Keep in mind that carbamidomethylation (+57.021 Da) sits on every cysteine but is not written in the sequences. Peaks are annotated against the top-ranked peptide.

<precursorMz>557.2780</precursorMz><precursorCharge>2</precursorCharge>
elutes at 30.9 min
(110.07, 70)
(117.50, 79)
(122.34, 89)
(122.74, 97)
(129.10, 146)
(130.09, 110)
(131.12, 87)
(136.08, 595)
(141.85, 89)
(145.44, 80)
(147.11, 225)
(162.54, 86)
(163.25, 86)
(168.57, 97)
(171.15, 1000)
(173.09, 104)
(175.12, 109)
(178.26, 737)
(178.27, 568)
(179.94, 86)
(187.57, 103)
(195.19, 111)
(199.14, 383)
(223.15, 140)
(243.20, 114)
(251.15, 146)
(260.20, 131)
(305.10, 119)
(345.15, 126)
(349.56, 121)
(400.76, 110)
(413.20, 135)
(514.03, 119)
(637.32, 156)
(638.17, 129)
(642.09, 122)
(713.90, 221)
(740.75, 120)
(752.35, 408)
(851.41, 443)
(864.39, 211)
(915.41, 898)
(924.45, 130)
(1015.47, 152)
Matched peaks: 129.10 is y1-H2O, 130.09 is y1-NH3, 136.08 is imm Y, 147.11 is y1, 171.15 is a2, 199.14 is b2, 637.32 is y5, 752.35 is y6, 851.41 is y7-CH4SO, 915.41 is y7
ID: VVYDTM[Oxidation]IEK (0.98)
Mods: oxidation on M6; Theoretical neutral mass: 1112.5424 Da; Precursor mass error: -0.8 ppm; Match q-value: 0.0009; Protein match: Receptor-type tyrosine-protein phosphatase zeta (PTPRZ1, A0A096MQ68); Residues: 337-345; Residues whose order the peaks leave open: T5-E8

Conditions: Conditions of this sample: organism: Papio (baboon). Cleaved with trypsin. Instrument: Orbitrap Fusion Lumos (fragmentation by HCD).